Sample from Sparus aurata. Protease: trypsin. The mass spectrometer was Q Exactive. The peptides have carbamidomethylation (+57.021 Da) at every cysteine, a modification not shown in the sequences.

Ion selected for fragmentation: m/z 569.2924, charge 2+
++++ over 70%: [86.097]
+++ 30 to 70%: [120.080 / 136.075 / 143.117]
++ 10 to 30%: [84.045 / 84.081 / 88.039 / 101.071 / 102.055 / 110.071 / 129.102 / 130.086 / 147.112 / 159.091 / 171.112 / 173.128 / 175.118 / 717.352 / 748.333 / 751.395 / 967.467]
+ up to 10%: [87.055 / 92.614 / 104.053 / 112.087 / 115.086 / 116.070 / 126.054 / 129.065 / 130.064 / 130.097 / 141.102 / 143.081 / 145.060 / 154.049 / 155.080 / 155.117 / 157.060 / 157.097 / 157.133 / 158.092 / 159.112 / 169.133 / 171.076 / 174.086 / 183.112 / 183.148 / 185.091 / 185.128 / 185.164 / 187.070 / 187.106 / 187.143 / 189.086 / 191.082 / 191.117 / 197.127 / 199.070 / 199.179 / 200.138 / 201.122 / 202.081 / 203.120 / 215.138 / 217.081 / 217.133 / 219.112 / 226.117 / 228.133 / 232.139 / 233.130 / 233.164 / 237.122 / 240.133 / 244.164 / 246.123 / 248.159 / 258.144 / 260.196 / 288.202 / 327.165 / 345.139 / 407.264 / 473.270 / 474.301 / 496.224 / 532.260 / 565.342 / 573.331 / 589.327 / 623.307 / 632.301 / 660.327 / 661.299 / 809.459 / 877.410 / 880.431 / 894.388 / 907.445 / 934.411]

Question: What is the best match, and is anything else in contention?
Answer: GISESEQFLK
Match confidence: very high

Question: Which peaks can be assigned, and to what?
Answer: 147.112: y(1), 260.196: y(2), 407.264: y(3), 751.395: y(6), 880.431: y(7), 967.467: y(8), 171.112: b(2), 258.144: b(3), 129.102: y(1)-H2O, 130.086: y(1)-NH3, 240.133: b(3)-H2O, 143.117: a(2), 345.139: SEQ internal, 84.045: immonium E-H2O, 84.081: immonium K-NH3, 86.097: immonium L/I, 101.071: immonium Q, 102.055: immonium E, 120.080: immonium F

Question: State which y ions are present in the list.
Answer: y1, y2, y3, y6, y7 and y8.

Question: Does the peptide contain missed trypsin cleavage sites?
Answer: Missed sites: 0.